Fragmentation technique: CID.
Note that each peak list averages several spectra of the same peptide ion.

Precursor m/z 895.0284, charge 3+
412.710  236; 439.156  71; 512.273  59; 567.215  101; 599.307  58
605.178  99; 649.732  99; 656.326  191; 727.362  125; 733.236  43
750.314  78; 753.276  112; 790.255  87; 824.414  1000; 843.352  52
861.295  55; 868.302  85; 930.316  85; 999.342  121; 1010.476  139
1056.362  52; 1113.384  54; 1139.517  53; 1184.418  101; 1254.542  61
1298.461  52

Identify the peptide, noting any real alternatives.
{"M[Oxidation]YQGAGEDMGGAGGMDEDAPAGSGGPGPK": "99%"}

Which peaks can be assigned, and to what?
[(512.273, "y6"), (599.307, "y7"), (656.326, "y8"), (727.362, "y9"), (824.414, "y10"), (412.710, "y10++"), (1010.476, "y12"), (1139.517, "y13"), (1254.542, "y14"), (750.314, "y17++"), (439.156, "b3"), (567.215, "b5"), (753.276, "b7"), (868.302, "b8"), (999.342, "b9"), (1056.362, "b10"), (1113.384, "b11"), (1184.418, "b12"), (1298.461, "b14")]

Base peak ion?
The ion y10 gives the peak at m/z 824.414; it corresponds to the last 10 residues (PAGSGGPGPK), charge 1+.